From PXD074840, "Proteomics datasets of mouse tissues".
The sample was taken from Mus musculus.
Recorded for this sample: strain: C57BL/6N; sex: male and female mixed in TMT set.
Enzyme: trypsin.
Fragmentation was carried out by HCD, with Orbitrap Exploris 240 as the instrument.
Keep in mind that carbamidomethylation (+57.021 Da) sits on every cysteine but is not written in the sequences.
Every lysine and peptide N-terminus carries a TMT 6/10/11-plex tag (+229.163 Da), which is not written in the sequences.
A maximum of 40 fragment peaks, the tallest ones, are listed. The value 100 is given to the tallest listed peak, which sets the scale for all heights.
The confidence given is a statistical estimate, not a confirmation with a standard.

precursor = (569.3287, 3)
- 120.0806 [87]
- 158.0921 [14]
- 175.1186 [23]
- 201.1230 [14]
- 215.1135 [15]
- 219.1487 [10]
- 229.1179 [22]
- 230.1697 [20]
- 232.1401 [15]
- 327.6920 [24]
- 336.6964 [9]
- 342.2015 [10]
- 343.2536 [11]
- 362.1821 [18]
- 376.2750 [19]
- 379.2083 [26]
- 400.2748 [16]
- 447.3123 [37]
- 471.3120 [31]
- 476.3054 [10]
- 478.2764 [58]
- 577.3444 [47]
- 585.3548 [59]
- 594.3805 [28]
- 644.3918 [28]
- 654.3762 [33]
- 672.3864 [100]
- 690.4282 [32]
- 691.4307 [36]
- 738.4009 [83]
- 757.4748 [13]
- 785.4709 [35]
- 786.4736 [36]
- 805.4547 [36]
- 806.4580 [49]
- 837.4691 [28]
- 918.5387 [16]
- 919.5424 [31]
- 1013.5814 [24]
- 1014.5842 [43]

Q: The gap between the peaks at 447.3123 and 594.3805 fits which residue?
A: It works out to 147.0682, which fits phenylalanine (F) (residue mass 147.0684).

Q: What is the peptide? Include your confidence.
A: FVFDVFQFAK
Certainty: 99%

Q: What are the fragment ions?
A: 120.08 is Imm-F, 230.17 is cleaved tag, 376.28 is y1, 447.31 is y2, 476.31 is b2, 594.38 is y3, 738.40 is b4, 837.47 is b5